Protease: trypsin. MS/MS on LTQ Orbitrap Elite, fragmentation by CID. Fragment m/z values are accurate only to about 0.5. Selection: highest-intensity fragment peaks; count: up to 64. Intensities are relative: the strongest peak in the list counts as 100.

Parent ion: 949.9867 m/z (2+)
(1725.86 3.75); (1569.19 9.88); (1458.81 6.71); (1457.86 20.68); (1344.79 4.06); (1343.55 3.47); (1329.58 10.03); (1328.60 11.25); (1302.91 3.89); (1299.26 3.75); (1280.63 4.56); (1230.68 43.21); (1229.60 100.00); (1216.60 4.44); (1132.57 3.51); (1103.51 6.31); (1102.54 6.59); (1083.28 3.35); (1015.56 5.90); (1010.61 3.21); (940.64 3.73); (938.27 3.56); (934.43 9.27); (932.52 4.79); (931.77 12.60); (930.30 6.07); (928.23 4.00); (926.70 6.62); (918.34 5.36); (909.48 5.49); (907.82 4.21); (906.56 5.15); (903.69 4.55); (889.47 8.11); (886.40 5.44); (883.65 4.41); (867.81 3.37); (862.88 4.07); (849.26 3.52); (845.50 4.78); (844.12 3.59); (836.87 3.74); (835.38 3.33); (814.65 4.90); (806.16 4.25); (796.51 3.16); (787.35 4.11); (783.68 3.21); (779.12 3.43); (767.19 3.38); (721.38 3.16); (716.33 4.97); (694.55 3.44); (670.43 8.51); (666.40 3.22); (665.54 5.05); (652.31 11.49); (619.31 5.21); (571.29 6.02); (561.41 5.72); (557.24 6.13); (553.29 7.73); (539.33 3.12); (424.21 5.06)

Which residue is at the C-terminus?
R, that is, arginine.

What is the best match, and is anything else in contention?
  SAIGIEVPNEEAQMVGVR, probability 99%

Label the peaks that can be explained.
561.41 [y5] | 889.47 [y8] | 1132.57 [y10] | 1229.60 [y11] | 1328.60 [y12] | 1457.86 [y13] | 814.65 [y15++] | 906.56 [y17++] | 571.29 [b6] | 670.43 [b7] | 1010.61 [b10] | 424.21 [b5-H2O] | 553.29 [b6-H2O] | 652.31 [b7-H2O] | 1230.68 [y11 iso1] | 1329.58 [y12 iso1] | 1458.81 [y13 iso1]

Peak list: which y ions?
y5, y8, y10, y11, y12, y13, y15 and y17.

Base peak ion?
That peak, m/z 1229.60, is y11: the last 11 residues (PNEEAQMVGVR), charge 1+.

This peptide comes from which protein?
DNA translocase FtsK (KRQ00_000517, A0A9P3U0Q1), residues 430 to 447 (other genes whose proteins hold it: 2).

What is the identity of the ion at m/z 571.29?
m/z 571.29: b6, the first 6 residues (SAIGIE), charge 1+.